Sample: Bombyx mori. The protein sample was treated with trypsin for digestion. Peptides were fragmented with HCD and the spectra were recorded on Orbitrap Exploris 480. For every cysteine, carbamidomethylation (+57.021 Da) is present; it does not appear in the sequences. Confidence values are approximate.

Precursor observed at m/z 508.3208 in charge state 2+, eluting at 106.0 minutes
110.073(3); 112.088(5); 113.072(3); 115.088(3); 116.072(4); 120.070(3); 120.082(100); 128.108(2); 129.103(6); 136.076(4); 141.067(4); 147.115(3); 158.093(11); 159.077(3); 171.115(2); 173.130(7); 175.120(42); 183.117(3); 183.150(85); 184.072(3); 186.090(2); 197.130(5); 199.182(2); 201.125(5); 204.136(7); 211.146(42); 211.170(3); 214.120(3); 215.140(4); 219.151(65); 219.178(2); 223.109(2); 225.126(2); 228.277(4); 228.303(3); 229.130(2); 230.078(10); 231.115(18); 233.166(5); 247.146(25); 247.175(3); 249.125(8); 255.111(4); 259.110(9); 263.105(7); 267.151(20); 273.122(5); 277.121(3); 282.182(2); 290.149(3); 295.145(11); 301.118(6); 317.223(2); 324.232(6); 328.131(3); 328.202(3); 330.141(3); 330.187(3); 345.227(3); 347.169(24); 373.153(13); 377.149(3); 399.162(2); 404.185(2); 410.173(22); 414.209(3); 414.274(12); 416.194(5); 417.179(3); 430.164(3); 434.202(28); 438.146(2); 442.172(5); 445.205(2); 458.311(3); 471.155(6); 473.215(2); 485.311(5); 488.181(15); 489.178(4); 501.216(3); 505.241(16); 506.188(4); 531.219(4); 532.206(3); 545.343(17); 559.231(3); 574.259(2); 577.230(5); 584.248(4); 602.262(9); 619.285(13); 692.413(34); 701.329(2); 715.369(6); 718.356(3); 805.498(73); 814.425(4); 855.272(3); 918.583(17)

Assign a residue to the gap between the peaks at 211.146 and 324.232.
The difference is 113.086, which corresponds to leucine or isoleucine (L/I), residue mass 113.084.

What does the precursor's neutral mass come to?
1014.627 Da, from (m/z − 1.00728) × 2.

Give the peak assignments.
F immonium	120.08
a2	183.15
y7	805.50
y1	175.12
b2	211.15
y6	692.41
y8	918.58
y5	545.34
y1-NH3	158.09
internal SI-CO	173.13
b3	324.23
R-NH3 immonium	112.09
internal SI	201.13
y4	458.31
y3	345.23
y3-NH3	328.20
internal VA	171.12
y2-NH3	229.13

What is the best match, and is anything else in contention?
PILFSIVAR
Probability: 0.99